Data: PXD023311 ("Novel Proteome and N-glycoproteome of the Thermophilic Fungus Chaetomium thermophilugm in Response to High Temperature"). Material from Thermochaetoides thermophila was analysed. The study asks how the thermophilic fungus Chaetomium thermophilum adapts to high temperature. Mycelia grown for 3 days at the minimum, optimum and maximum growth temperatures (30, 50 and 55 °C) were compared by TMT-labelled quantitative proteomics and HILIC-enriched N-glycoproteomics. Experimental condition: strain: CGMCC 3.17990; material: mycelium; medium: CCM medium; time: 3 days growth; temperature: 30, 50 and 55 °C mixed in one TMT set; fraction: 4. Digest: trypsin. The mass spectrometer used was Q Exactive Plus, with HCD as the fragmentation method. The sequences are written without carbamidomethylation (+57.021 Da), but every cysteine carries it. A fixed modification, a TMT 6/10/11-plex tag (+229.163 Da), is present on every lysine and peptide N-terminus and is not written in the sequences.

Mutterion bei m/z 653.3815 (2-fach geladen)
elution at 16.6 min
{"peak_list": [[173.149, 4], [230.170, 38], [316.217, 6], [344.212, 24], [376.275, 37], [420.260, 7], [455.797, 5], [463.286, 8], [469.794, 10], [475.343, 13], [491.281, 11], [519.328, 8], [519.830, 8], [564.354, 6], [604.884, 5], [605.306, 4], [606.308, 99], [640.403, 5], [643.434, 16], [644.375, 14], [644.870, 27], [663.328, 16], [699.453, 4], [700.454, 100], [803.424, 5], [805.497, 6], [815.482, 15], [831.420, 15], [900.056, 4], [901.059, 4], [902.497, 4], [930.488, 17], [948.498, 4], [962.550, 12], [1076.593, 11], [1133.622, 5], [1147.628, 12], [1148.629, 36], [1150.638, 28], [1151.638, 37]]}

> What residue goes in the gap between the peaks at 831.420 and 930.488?
gap=99.068; residue=valine (V); residue mass=99.068

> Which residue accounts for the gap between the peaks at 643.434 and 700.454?
The gap comes to 57.020. The residue that fits is glycine (G), residue mass 57.021.

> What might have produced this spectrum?
NFDGPAVK [0.99]

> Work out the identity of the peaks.
intact tag 230.17, a1 316.22, b1 344.21, y1 376.28, a2 463.29, y2 475.34, b2 491.28, b3 606.31, y4 643.43, prec-H2O^2 644.38, prec-NH3^2 644.87, b4 663.33, y5 700.45, a6 803.42, y6 815.48, b6 831.42, a7 902.50, b7 930.49, y7 962.55

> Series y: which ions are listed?
y1, y2, y4, y5, y6 and y7.